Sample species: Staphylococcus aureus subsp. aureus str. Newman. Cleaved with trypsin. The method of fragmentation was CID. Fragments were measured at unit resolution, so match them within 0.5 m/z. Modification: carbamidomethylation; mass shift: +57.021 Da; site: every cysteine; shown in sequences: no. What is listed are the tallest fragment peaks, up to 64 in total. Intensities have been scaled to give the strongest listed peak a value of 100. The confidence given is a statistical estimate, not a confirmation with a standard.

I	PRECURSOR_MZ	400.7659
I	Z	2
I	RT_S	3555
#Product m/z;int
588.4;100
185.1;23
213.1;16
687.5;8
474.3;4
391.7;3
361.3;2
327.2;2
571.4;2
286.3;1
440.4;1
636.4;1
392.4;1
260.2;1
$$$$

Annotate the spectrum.
mz,ion
260.2,y2 +IK
361.3,y3 +T
474.3,y4 +I
588.4,y5 +N
687.5,y6 +V
213.1,b2 +LV
327.2,b3 +N
440.4,b4 +I
571.4,y5-NH3
636.4,b6-H2O
185.1,a2
391.7,precursor-H2O++

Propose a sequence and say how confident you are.
LVNITIK
Probability: 99%